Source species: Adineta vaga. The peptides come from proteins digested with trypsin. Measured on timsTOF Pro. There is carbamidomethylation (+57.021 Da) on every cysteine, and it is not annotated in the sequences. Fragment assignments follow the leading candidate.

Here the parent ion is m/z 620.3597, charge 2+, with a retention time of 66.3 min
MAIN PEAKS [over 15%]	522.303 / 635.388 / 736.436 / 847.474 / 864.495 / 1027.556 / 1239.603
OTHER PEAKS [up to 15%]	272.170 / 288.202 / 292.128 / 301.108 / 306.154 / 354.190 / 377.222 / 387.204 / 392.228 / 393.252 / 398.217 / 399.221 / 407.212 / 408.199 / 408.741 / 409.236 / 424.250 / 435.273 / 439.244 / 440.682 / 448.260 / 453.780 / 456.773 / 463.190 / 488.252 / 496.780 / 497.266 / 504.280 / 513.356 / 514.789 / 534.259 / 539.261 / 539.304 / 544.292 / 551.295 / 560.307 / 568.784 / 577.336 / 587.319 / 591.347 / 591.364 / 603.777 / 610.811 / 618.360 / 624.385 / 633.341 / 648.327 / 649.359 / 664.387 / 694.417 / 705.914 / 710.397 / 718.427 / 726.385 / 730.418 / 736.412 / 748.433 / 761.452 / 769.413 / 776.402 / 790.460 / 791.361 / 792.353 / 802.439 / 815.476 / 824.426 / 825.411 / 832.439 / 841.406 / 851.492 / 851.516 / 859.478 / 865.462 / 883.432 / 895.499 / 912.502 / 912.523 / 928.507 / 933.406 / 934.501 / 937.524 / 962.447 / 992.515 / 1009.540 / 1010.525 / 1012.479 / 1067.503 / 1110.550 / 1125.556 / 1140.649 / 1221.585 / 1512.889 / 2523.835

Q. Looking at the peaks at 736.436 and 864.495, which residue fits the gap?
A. Spacing 128.059 -> glutamine (Q), residue mass 128.059.

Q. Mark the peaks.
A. y2 at 288.202, internal-YQ at 292.128, y3 at 435.273, b4 at 504.280, y4 at 522.303, b5-H2O at 587.319, y5-NH3 at 618.360, y5 at 635.388, b6 at 718.427, y6 at 736.436, y7-NH3 at 847.474, y7 at 864.495, b8-H2O at 934.501, y8-H2O at 1009.540, y8-NH3 at 1010.525, y8 at 1027.556, y9 at 1140.649

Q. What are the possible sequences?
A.
  VLYQTISFLR: 99%